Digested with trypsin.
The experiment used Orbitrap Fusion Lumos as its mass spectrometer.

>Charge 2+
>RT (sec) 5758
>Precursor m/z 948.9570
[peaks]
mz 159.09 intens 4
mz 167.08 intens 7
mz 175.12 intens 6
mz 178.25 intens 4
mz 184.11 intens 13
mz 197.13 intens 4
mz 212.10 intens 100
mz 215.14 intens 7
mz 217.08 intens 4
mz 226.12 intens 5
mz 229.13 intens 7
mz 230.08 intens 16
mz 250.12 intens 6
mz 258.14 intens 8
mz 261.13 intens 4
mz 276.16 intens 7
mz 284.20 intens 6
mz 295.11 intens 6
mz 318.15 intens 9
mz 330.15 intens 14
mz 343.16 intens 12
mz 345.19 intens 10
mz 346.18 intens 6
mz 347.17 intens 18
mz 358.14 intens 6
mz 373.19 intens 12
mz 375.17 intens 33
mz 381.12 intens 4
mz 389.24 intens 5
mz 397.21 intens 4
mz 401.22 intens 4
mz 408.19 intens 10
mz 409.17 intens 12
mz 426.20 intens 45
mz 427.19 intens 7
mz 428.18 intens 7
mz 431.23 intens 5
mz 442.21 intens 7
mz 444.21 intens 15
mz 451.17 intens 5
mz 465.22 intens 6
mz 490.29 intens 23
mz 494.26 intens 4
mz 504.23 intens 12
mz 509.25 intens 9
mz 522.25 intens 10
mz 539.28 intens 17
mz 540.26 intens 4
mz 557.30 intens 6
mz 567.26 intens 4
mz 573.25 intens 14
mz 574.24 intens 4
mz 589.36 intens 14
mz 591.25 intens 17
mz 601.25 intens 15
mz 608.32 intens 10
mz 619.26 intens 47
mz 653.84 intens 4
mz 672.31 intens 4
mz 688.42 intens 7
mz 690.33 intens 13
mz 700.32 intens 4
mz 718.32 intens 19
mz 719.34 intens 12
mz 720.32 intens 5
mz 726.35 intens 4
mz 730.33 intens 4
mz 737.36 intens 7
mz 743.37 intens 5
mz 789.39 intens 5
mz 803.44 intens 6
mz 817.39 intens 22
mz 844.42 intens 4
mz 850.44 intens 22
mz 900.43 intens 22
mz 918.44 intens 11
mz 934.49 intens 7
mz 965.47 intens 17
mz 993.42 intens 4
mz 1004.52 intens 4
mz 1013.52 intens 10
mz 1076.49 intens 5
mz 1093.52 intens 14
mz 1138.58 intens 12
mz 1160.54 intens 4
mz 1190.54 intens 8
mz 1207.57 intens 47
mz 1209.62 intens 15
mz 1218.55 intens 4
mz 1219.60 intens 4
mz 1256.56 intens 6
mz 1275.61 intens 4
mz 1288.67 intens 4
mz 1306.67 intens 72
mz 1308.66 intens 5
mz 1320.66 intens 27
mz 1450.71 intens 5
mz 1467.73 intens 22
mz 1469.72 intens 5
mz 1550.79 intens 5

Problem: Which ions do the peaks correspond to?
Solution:
ion	m/z
y2 +EK	276.16
y3 +I	389.24
y4 +T	490.29
y5 +V	589.36
y6 +V	688.42
y7 +D	803.44
y8 +M	934.49
y10 +GF	1138.58
y11 +A	1209.62
y12 +P	1306.67
y12^2	653.84
y13 +Y	1469.72
b2 +TD	217.08
b4 +PN	428.18
b5 +Y	591.25
y2-H2O	258.14
y12-H2O	1288.67

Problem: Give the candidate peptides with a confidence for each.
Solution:
#1 TDPNYPAGFMDVVTIEK, high, 99%
Probable second peptide in the scan: LGIM[Oxidation]FINQDLEVYNGR/2 at m/z 949.48, with y1 175.12, b3 284.20, y3 346.18, b4 431.23, y4 509.25, y5 608.32, y6 737.36, y7 850.44, y8 965.47, y9 1093.52, y10 1207.57, y11 1320.66, y12 1467.73